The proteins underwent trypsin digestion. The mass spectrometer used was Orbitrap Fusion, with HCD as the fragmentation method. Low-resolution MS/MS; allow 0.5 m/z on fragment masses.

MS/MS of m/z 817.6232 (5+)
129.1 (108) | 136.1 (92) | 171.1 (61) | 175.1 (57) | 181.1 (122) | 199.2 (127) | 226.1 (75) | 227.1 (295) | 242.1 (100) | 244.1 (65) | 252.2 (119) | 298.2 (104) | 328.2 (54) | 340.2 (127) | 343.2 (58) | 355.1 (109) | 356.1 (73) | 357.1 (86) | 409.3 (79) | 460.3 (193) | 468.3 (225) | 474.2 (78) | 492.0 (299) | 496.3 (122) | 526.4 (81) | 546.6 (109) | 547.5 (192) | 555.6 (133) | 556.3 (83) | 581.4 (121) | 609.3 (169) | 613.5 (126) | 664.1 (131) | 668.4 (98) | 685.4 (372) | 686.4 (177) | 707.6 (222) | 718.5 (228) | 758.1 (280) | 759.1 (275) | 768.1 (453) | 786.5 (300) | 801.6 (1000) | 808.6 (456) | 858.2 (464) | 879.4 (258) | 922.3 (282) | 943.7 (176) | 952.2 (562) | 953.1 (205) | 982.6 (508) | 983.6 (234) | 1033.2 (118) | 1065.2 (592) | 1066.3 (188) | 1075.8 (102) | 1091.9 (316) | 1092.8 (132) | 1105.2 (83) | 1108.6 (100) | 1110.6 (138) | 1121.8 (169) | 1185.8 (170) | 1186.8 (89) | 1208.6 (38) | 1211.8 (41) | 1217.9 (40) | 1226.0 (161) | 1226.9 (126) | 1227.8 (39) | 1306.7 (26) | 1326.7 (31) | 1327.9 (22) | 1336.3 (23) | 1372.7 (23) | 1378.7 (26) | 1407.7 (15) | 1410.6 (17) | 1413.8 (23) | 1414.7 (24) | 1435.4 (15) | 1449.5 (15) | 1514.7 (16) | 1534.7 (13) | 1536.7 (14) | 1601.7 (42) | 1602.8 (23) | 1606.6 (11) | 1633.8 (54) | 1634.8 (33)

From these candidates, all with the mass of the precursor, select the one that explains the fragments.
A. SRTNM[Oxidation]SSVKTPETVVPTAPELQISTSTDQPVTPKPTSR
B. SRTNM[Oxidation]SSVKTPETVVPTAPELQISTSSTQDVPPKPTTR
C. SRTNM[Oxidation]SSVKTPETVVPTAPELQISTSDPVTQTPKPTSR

The answer is SRTNM[Oxidation]SSVKTPETVVPTAPELQISTSTDQPVTPKPTSR, option A. Matched b and y ions by option: 38 for A, 28 for B and 32 for C.

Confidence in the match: 99%
Explained peaks:
- 175.1: y1
- 460.3: y4
- 685.4: y6
- 343.2: y6 2+
- 786.5: y7
- 982.6: y9
- 492.0: y9 2+
- 1110.6: y10
- 613.5: y11 2+
- 1326.7: y12
- 664.1: y12 2+
- 1413.8: y13
- 707.6: y13 2+
- 1514.7: y14
- 758.1: y14 2+
- 1601.7: y15
- 801.6: y15 2+
- 858.2: y16 2+
- 1091.9: y20 2+
- 1226.0: y23 2+
- 879.4: b8
- 1108.6: b10
- 718.5: b13 2+
- 1534.7: b14
- 768.1: b14 2+
- 1633.8: b15
- 952.2: b18 2+
- 1065.2: b20 2+
- 1121.8: b21 2+
- 1185.8: b22 2+
- 1336.3: b25 2+
- 668.4: y6-NH3
- 1208.6: y11-NH3
- 226.1: b2-H2O
- 227.1: b2-NH3
- 328.2: b3-NH3
- 808.6: b15-H2O 2+
- 1306.7: a12
- 686.4: y6 iso1
- 983.6: y9 iso1
- 1327.9: y12 iso1
- 1414.7: y13 iso1
- 1602.8: y15 iso1
- 1634.8: b15 iso1